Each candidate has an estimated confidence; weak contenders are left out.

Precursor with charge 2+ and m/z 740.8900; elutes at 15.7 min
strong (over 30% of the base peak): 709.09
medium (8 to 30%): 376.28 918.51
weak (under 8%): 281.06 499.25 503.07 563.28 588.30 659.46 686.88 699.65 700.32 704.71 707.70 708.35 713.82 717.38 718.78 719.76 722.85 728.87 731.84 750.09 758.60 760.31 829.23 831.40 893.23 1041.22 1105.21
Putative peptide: [TMT6plex]-AM[Oxidation]DSATAPDK[TMT6plex]
Probability correct: 99%
Lower-ranked matches: -
Modifications: a TMT 6/10/11-plex tag on the N-terminus, oxidation on M2 and a TMT 6/10/11-plex tag on K10; Calculated monoisotopic mass: 1479.7645 Da; Cleavages seen: 4 of 9; Protein: Lysophosphatidic acid phosphatase type 6 (ACP6, Q9NPH0); Residues: 315-324
Assigned peaks: y1 376.28 | b3 563.28 | y3 588.30 | y4 659.46 | precursor-H2O++ 731.84 | b7 893.23 | y7 918.51 | b9 1105.21

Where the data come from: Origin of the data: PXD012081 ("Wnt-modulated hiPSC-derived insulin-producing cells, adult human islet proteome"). Organism(s): Homo sapiens. The sample: run type: fraction series; material: hiPSC-derived pancreatic endocrine cells and adult pancreatic islets (mixed in TMT pool); extract: basic pH reversed-phase peptide fraction. Proteolysis was carried out with trypsin. Tandem mass spectra were obtained on Orbitrap Fusion by means of CID fragmentation. Fragment masses are of low resolution, good to about 0.5 m/z.